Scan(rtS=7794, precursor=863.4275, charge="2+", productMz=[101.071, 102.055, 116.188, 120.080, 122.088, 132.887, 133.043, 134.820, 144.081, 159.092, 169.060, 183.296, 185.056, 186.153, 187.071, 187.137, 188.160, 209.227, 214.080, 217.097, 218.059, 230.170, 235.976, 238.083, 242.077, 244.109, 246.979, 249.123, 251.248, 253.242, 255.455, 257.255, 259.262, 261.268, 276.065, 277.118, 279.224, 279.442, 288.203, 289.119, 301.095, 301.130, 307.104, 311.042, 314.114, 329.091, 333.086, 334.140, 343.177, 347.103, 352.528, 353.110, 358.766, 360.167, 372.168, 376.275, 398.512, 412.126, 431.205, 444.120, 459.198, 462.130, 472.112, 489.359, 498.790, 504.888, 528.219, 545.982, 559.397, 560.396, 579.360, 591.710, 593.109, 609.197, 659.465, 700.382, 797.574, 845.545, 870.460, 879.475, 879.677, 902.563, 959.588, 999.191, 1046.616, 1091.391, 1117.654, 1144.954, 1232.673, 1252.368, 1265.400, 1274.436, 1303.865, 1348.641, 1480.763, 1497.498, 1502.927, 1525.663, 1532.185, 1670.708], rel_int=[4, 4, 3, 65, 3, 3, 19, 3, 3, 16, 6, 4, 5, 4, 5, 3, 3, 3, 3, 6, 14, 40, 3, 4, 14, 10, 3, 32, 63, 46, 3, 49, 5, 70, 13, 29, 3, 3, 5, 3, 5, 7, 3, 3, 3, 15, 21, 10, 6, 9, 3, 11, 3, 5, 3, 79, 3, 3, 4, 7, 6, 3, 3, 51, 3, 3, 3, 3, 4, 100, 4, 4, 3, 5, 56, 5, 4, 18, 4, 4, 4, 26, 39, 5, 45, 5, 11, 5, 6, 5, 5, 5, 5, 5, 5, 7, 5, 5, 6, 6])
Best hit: FEGC(cam)DASGGWVAIK(tmt) 0.99
PTMs: carbamidomethylation on C4 and a TMT 6/10/11-plex tag on K14
Precursor mass error: +0.6 ppm
Cleavages seen: 12 of 13
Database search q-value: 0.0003
From protein: Uncharacterized protein (MGAL_10B077567, A0A8B6HIV7)
Species: Mytilus galloprovincialis
Precursor neutral mass: 1724.840 Da
Ions assigned: imm E at 102.055, imm F at 120.080, imm C(cam) at 133.043, imm W at 159.092, int. EG-H2O at 169.060, int. EG at 187.071, int. GC(cam) at 218.059, tag ion at 230.170, int. GW at 244.109, a2+ at 249.123, int. C(cam)D at 276.065, b2+ at 277.118, int. GGW at 301.130, int. EGC(cam)-H2O at 329.091, int. GC(cam)D at 333.086, b3+ at 334.140, int. GWV at 343.177, int. EGC(cam) at 347.103, y1+ at 376.275, int. EGC(cam)D at 462.130, y2+ at 489.359, y3+ at 560.396, b5+ at 609.197, y4+ at 659.465, y5+ at 845.545, y6+ at 902.563, y7+ at 959.588, y8+ at 1046.616, y9+ at 1117.654, y10+ at 1232.673

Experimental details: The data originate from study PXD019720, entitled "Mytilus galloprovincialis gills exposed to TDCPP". Species sampled: Mytilus galloprovincialis. Recorded for this sample: run type: fraction series; material: gills; mixed conditions: control, solvent control (acetone) and TDCPP 10 µg/L at 7 and 28 days; extract: high pH reversed-phase peptide fraction; fraction: fraction 4. Proteolysis was carried out with trypsin. Instrument | LTQ Orbitrap Elite.